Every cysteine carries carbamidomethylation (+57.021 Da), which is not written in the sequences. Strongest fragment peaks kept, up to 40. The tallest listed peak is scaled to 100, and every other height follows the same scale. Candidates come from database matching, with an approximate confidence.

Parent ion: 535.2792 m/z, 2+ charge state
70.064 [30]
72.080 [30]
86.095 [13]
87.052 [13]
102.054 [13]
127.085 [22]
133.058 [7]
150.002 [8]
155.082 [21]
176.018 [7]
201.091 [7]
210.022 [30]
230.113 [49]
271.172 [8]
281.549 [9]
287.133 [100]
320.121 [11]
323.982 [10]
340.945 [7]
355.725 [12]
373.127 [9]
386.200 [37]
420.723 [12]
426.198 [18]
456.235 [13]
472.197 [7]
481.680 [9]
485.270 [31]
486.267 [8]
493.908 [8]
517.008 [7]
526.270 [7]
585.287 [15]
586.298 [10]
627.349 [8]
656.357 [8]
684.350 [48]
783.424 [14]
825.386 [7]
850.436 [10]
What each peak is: 70.064 (P immonium), 72.080 (V immonium), 86.095 (L/I immonium), 102.054 (E immonium), 127.085 (GP-CO internal), 133.058 (y1), 155.082 (GP internal), 230.113 (y2), 287.133 (y3), 386.200 (y4), 472.197 (b5), 485.270 (y5), 526.270 (parent-H2O^2), 585.287 (b6), 656.357 (a7), 684.350 (b7), 783.424 (b8), 825.386 (y8-NH3)
Best hit: VGAEDLVVGPN [very high]
Monoisotopic mass: 1068.5451 Da; Error: -1.2 ppm; Peptide ends: one end was not made by the enzyme

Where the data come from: Sample from Haloferax mediterranei ATCC 33500. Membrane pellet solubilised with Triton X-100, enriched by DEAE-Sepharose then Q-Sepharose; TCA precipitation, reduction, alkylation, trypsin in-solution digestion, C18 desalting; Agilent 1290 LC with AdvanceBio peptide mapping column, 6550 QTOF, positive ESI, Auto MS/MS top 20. Sample details: strain: R-4 (ATCC 33500); material: membrane fraction (detergent micelles); genotype: wild type; treatment: anaerobic with 50 mM nitrate (denitrifying); time: 6 days anaerobic incubation; medium: 20% salt water with 0.5% yeast extract; extract: Triton X-100 solubilised membrane proteins; method: reversed-phase peptide LC, positive ESI QTOF, Auto MS/MS. Digestion protease: trypsin. Fragmentation was carried out by CID.